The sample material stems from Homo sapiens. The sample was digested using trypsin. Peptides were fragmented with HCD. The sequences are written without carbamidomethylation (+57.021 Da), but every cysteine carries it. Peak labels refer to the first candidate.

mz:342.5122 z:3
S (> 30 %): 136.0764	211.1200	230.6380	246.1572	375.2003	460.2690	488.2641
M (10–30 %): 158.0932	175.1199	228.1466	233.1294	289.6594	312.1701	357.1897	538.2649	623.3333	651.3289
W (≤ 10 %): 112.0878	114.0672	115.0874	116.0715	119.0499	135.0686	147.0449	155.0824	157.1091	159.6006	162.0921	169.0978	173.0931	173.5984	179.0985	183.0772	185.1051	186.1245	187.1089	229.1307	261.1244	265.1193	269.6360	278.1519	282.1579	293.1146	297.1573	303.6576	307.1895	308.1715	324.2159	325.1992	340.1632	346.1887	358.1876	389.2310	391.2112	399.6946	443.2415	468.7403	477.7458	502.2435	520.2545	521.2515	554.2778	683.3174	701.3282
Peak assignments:
| m/z | ion |
|---|---|
| 175.1199 | y1 |
| 246.1572 | y2 |
| 375.2003 | y3 |
| 538.2649 | y4 |
| 269.6360 | y4²⁺ |
| 701.3282 | y5 |
| 399.6946 | y6²⁺ |
| 477.7458 | y7²⁺ |
| 228.1466 | b2 |
| 325.1992 | b3 |
| 488.2641 | b4 |
| 651.3289 | b5 |
| 157.1091 | y1-H2O |
| 158.0932 | y1-NH3 |
| 229.1307 | y2-NH3 |
| 357.1897 | y3-H2O |
| 179.0985 | y3-H2O²⁺ |
| 520.2545 | y4-H2O |
| 261.1244 | y4-NH3²⁺ |
| 683.3174 | y5-H2O |
| 468.7403 | y7-H2O²⁺ |
| 211.1200 | b2-NH3 |
| 307.1895 | b3-H2O |
| 308.1715 | b3-NH3 |
| 460.2690 | a4 |
| 623.3333 | a5 |
| 265.1193 | YE-CO internal |
| 293.1146 | YE internal |
| 112.0878 | R-NH3 immonium |
| 136.0764 | Y immonium |
Leading candidate: ARPYYEAR (0.99)
PTMs: none; Mass error: +5.6 ppm; Intensity explained: 78%; Bond coverage: 7 of 7; From protein: SH3 domain-binding protein 5-like (SH3BP5L, Q7L8J4); Residues: 113-120; Observed mass: 1024.515 Da